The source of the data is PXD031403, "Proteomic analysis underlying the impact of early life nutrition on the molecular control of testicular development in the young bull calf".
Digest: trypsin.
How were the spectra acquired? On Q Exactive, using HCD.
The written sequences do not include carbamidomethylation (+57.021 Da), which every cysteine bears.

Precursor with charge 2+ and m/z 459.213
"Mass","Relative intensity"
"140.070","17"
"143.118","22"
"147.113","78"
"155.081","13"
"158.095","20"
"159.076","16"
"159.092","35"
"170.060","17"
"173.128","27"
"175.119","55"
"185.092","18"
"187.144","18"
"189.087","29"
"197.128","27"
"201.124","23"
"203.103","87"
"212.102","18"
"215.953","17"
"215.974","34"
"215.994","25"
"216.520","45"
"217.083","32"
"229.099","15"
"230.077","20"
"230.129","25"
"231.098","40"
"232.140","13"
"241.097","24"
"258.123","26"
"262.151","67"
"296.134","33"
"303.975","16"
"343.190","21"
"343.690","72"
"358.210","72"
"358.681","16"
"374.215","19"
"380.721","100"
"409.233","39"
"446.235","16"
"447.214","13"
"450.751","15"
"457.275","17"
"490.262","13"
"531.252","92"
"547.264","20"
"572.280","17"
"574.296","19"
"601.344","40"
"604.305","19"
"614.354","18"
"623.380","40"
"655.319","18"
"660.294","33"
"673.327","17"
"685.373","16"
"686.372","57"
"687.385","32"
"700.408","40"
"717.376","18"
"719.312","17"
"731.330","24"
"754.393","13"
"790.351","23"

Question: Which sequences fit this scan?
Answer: WAEPGDSR
Est. probability: 90%
Competing matches: none

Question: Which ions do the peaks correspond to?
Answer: y1 (175.119); y2 (262.151); y5 (531.252); y6 (660.294); y7 (731.330); b2 (258.123); a2 (230.129); imm(W) (159.092)
Looks chimeric with: TGHYLTVK, 2+, precursor 459.76. Ions: y1 (147.113); b2 (159.076); b3 (296.134); b5 (572.280); y5 (623.380); b6 (673.327)